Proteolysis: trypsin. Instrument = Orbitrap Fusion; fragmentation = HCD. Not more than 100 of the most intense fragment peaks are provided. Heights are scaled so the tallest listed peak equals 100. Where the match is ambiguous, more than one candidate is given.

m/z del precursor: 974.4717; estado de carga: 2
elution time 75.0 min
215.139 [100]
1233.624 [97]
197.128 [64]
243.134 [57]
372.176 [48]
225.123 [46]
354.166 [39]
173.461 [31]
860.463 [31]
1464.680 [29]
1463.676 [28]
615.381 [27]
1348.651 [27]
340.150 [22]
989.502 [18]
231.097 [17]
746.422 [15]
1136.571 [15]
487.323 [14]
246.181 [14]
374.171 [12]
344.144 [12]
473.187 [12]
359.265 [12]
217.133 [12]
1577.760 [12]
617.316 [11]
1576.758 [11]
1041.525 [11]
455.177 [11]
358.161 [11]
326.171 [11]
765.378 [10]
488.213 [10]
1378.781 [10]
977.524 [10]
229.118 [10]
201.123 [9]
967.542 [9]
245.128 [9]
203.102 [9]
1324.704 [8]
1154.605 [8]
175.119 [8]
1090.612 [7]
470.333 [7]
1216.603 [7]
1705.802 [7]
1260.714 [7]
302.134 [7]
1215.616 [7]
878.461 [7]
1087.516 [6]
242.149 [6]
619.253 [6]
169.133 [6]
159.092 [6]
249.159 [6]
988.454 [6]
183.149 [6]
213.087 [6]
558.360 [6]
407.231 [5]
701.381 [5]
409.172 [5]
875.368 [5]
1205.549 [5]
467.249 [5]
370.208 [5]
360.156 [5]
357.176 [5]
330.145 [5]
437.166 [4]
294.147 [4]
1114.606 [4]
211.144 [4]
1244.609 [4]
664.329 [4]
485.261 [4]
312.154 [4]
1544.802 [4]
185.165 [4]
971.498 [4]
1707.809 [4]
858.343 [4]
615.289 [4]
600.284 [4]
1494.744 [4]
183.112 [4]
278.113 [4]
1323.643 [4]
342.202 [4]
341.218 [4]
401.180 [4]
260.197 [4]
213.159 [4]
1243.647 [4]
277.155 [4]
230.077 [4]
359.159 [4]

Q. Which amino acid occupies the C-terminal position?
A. The residue is lysine (K).

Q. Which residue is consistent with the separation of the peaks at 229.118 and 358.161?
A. Delta = 129.043; match: glutamate (E) (residue mass 129.043).

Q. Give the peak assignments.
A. 246.181 = y2 +VK | 359.265 = y3 +L | 487.323 = y4 +Q | 558.360 = y5 +A | 615.381 = y6 +G | 746.422 = y7 +M | 860.463 = y8 +N | 989.502 = y9 +E | 1136.571 = y10 +F | 1233.624 = y11 +P | 617.316 = y11(2+) | 1348.651 = y12 +D | 229.118 = b2 +DI | 358.161 = b3 +E | 600.284 = b5 +LE | 971.498 = y9-H2O | 1215.616 = y11-H2O | 1216.603 = y11-NH3 | 340.150 = b3-H2O | 201.123 = a2 | 341.218 = internal QLV | 354.166 = internal ELE-H2O | 360.156 = internal DPF | 370.208 = internal GAQL | 372.176 = internal ELE | 374.171 = internal PFE | 485.261 = internal IELE | 488.213 = internal PFEN | 619.253 = internal PFENM

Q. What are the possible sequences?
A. DIELEDPFENMGAQLVK
P(correct): 99%

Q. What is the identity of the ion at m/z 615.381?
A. m/z 615.381 is labelled y6, which refers to the last 6 residues (GAQLVK), charge 1+.

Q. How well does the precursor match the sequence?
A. The m/z calculates to 974.4720, so the error is -0.4 ppm.

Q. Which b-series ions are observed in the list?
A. b2, b3 and b5.

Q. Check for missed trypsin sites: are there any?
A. Zero missed sites.